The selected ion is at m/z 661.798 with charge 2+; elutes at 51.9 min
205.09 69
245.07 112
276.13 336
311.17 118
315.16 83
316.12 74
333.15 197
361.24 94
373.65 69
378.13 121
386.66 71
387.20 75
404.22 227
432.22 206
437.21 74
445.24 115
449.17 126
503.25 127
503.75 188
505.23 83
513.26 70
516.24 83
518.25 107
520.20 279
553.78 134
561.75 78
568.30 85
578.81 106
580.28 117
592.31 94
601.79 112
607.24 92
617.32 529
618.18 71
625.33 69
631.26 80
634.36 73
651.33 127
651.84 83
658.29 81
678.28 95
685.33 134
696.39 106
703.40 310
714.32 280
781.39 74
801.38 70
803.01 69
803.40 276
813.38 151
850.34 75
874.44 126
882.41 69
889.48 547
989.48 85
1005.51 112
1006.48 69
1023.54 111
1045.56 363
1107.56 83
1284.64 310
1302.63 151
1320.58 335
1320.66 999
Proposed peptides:
  AFDDAWVDVER | high, 99%
Formula: C59H83N15O20
Theoretical neutral mass: 1321.5939 Da
Explained intensity: 16%
Backbone bonds with an ion: 5 of 10
Neutral mass: 1321.581 Da
Peak annotations: {"617.32": "y5", "520.20": "b5", "803.40": "y6", "449.17": "b4", "874.44": "y7", "518.25": "y4", "989.48": "y8", "316.12": "b3-18"}

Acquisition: The proteins were cleaved with trypsin.